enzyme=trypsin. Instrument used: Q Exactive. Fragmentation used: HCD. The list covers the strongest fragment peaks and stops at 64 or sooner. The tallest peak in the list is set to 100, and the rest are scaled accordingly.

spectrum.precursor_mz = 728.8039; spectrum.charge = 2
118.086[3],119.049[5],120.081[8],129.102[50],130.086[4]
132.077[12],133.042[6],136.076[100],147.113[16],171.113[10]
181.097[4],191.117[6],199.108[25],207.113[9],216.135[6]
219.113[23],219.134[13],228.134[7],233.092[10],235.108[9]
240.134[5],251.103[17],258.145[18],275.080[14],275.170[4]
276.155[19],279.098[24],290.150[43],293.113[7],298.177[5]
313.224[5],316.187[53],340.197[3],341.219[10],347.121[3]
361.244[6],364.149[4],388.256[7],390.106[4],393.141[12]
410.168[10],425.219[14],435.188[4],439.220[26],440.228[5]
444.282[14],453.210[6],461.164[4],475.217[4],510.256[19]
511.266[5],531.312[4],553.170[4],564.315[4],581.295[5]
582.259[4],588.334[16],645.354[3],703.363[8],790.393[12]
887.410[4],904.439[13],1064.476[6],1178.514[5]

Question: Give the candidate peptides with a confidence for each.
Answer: YDNC[+57.0215]NSDGSKPTV [secure]

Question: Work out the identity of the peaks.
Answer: y1 (118.086), imm(C(cam)) (133.042), imm(Y) (136.076), y2 (219.134), a2 (251.103), b2 (279.098), y3-H2O (298.177), y3 (316.187), internal-SDGS (347.121), internal-DNC[+57.0215] (390.106), b3 (393.141), y4 (444.282), y5 (531.312), b4 (553.170), y6 (588.334), y7 (703.363), y8 (790.393), y9-NH3 (887.410), y9 (904.439), y10 (1064.476), y11 (1178.514)

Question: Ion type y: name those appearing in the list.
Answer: y1, y2, y3, y4, y5, y6, y7, y8, y9, y10 and y11.

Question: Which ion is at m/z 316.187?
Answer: The annotation at m/z 316.187 is y3, which stands for the last 3 residues (PTV), charge 1+.

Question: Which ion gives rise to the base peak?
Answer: The peak at m/z 136.076 is imm(Y): the immonium ion of tyrosine.

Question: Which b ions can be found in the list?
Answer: b2, b3 and b4.